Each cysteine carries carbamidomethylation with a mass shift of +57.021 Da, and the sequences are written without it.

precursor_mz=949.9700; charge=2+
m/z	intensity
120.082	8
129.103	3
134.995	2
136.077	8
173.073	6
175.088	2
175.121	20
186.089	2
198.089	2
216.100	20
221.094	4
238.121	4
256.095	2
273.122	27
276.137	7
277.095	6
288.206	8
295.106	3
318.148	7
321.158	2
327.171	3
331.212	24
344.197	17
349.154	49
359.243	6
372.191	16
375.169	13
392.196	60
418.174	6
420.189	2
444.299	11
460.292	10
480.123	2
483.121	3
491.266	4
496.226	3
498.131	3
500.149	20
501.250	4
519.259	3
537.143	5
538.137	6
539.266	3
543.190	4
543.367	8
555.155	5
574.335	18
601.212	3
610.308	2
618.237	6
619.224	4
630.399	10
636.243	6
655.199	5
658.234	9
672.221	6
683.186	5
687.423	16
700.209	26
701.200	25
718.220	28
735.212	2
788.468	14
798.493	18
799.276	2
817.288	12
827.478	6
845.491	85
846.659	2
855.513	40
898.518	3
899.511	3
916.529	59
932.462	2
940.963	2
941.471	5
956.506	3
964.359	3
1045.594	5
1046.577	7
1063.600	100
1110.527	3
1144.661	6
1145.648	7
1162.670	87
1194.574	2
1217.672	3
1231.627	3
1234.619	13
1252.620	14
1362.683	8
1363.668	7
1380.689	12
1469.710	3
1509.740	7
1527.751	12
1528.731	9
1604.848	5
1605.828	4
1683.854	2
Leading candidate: (+42.01)-YGQCWVFAGTLNTALR
Confidence in the match: firm, 99%
Observed mass: 1897.925 Da
Residues whose order the peaks leave open: Y1-W5
Peak assignments: 1063.600 y(10)+ | 1162.670 y(11)+ | 845.491 y(8)+ | 916.529 y(9)+ | 175.121 y(1)+ | 216.100 internal NT | 574.335 y(5)+ | 687.423 y(6)+ | 788.468 y(7)+ | 460.292 y(4)+ | 136.077 Imm-Y | 288.206 y(2)+ | 120.082 Imm-F | 276.137 internal FAG | 1145.648 y(11)-NH3+ | 1046.577 y(10)-NH3+ | 359.243 y(3)+ | 1144.661 y(11)-H2O+ | 827.478 y(8)-H2O+ | 1045.594 y(10)-H2O+ | 899.511 y(9)-NH3+ | 898.518 y(9)-H2O+ | 198.089 internal NT-H2O | 186.089 internal GQ | 940.963 precursor-H2O++

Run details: The sample originates from Homo sapiens. The digestion used trypsin. The spectra were recorded with HCD fragmentation.